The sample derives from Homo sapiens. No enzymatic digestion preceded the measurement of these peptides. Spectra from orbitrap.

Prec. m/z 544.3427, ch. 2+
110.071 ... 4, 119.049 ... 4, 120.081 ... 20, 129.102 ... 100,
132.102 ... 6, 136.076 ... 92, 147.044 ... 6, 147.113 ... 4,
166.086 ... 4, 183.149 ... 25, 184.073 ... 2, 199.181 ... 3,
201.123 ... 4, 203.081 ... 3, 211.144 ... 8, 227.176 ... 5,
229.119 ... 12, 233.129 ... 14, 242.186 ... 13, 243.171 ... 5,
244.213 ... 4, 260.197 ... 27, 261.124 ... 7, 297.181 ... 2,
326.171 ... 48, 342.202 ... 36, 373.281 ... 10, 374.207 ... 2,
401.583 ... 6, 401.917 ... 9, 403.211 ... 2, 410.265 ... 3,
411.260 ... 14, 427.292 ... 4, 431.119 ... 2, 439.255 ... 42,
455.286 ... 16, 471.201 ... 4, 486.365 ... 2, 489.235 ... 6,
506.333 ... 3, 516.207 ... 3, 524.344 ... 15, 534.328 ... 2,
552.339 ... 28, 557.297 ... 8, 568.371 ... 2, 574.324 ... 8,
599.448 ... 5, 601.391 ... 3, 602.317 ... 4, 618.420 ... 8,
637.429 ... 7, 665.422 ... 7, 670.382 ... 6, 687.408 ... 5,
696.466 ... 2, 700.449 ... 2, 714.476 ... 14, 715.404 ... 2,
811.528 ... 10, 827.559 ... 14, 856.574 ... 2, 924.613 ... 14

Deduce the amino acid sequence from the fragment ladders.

Precursor: m/z 544.3427; charge: 2+; neutral mass: 1086.671 Da.

y ions: C-terminus first, starting mass water plus a proton (19.018):
y1 132.102: +113.084 = L/I
y2 260.197: +128.095 = K
y3 373.281: +113.084 = L/I
y4 486.365: +113.084 = L/I
y5 599.448: +113.083 = L/I
y6 714.476: +115.028 = D
y7 827.559: +113.083 = L/I
y8 924.613: +97.054 = P
From the last y ion up to MH+: 163.07 = Y

b ions read from the N-terminal end; the starting point is a proton (1.007):
b2 261.124: +260.117 = perhaps L/I + M(+15.99), or P + Y (order unknown)
b3 374.207: +113.083 = L/I
b4 489.235: +115.028 = D
b5 602.317: +113.082 = L/I
b6 715.404: +113.087 = L/I
Whole peptide (MH+, less water) minus the last b ion: 354.26 = a gap that this step does not resolve

The peptide in the match is YPLDLLLKL, at 1086.669 Da by calculation. The masses do not tell L from I, so that choice is not read from the ladders.

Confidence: confident
Assignments: 132.10 (y1), 260.20 (y2), 373.28 (y3), 486.37 (y4), 599.45 (y5), 714.48 (y6), 827.56 (y7), 924.61 (y8), 261.12 (b2), 374.21 (b3), 489.24 (b4), 602.32 (b5), 715.40 (b6), 242.19 (y2-H2O), 243.17 (y2-NH3), 696.47 (y6-H2O), 233.13 (a2), 574.32 (a5), 687.41 (a6), 326.17 (int(PLD)), 342.20 (int(LDL)), 439.26 (int(PLDL)), 455.29 (int(LDLL)), 552.34 (int(PLDLL)), 665.42 (int(PLDLLL)), 136.08 (Y immonium)